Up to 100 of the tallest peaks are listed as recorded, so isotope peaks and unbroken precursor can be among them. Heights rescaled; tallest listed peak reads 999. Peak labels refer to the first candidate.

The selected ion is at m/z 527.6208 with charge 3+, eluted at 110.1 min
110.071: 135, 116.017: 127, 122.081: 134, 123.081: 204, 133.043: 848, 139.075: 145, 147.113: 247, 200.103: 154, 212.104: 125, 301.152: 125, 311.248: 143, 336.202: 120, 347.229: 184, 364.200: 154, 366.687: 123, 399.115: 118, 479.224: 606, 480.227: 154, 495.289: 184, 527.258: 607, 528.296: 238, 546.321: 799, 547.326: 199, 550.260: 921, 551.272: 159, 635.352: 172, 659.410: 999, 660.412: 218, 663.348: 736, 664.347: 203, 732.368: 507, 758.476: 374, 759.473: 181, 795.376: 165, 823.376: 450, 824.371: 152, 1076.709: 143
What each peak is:
147.113	y1 +K
347.229	y3 +TV
546.321	y5 +AQ
659.410	y6 +L
758.476	y7 +V
364.200	b3 +(+26)-SLH
479.224	b4 +D
550.260	b5 +A
663.348	b6 +L
823.376	b7 +C(cam)
336.202	a3
635.352	a6
795.376	a7
200.103	int. AQ
301.152	int. AQT
110.071	H immonium
133.043	C(cam) immonium
480.227	b4 isotope
547.326	y5 isotope
660.412	y6 isotope
664.347	b6 isotope
759.473	y7 isotope
Putative peptide: (+26)-SLHDALC(cam)VLAQTVK, 0.90
Modifications: an acetaldehyde adduct on the N-terminus and carbamidomethylation on C7
Calculated monoisotopic mass: 1579.8392 Da
Precursor mass error: +0.9 ppm
Neutral mass: 1579.841 Da

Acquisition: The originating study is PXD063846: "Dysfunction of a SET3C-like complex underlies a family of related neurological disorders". Sample origin: Mus musculus. Conditions of this sample: strain: Flp-In T-REx 293; material: cells; genotype: TBLR1 knockout; treatment: bait: wild-type TBLR1-mCherry. Enzymatic digestion was performed using trypsin. Fragmented by HCD.